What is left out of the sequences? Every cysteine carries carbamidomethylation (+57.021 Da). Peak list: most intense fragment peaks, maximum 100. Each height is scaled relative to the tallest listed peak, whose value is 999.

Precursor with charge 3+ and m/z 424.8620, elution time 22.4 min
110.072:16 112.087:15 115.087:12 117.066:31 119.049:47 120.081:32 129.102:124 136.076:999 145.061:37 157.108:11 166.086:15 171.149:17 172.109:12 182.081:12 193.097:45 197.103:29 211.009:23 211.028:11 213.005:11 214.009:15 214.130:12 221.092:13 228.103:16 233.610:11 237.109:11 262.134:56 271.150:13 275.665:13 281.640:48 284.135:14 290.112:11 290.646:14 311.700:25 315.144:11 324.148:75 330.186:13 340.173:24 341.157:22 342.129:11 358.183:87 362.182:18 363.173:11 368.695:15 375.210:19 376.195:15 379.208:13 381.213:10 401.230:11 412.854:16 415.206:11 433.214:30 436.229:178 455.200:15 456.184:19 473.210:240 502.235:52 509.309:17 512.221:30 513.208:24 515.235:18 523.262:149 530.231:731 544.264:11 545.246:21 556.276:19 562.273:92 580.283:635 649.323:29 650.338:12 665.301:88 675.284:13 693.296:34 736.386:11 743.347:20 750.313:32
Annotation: Imm-R-NH3 (112.087), int GS-CO (117.066), Imm-F (120.081), Imm-Y (136.076), int GS (145.061), y1 (166.086), int GY-CO (193.097), b2-NH3 (197.103), b2 (214.130), int GY (221.092), b5-H2O^2 (228.103), b5^2 (237.109), y5^2 (262.134), b3 (271.150), y6-H2O^2 (281.640), y6^2 (290.646), a4 (330.186), b4-H2O (340.173), b4-NH3 (341.157), b4 (358.183), y3-NH3 (362.182), y7-H2O^2 (363.173), y3 (379.208), y4 (436.229), b5-H2O (455.200), b5-NH3 (456.184), b5 (473.210), a6 (502.235), b6-H2O (512.221), b6-NH3 (513.208), y5 (523.262), b6 (530.231), b12-H2O^2 (545.246), y6-H2O (562.273), y6 (580.283), a7 (665.301), b7-H2O (675.284), b7 (693.296), y7 (743.347), b8 (750.313)
Interpretation: RGGSDGYGSGRGF
Confidence: confident
Monoisotopic mass: 1271.5643 Da; Precursor error: -0.1 ppm; Explained intensity: 85%; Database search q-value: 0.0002; From protein: Heterogeneous nuclear ribonucleoproteins A2/B1 (HNRNPA2B1, P22626); Organism: Homo sapiens; Precursor neutral mass: 1271.564 Da; Order taken from the database: R1-G2, R11-G12

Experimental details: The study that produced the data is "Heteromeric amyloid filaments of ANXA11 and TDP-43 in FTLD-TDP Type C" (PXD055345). organism=Homo sapiens. Recorded for this sample: material: prefrontal cortex, sarkosyl-insoluble filament extract; clinical group: FTLD-TDP type C; extract: sarkosyl-insoluble, chymotrypsin digest; fraction: 2. Digestion was done with chymotrypsin. Which instrument and fragmentation? Q Exactive Plus and HCD.